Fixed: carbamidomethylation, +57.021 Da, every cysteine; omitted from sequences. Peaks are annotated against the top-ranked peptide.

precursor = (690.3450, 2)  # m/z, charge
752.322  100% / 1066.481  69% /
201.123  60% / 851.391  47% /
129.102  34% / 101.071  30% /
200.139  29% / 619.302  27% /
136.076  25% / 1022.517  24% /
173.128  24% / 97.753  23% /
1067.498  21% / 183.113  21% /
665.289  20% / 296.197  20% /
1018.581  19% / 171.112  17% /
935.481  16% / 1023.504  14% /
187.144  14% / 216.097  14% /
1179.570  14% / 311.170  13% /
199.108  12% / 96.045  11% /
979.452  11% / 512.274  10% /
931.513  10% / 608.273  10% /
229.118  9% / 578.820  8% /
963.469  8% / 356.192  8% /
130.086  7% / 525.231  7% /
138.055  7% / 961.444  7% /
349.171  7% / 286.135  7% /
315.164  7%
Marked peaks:
y3 +S(fo)SK	349.17
y5 +CV	608.27
y6 +G	665.29
y7 +S	752.32
y8 +V	851.39
y9 +Q	979.45
y10 +S	1066.48
y11 +I	1179.57
b2 +VT	201.12
y1-18	129.10
y1-17	130.09
y9-18	961.44
y10-17(2+)	525.23
b2-18	183.11
b3-18	296.20
b5-17	512.27
a2	173.13
int(SQ)	216.10
int(SQV)	315.16
immonium Q	101.07
Candidate: VTISQVSGCVS(fo)SK
Reliability: weak
Close rivals: VTISQVSGCVSS(fo)K (weak)
Localization is not certain.
Taxon: Flavobacterium johnsoniae; Measured neutral mass: 1378.675 Da

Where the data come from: Sample source (organism): Flavobacterium johnsoniae. Digestion: trypsin. The spectra were recorded on Q Exactive Plus. Note that fragments of known charge are reported as if singly charged.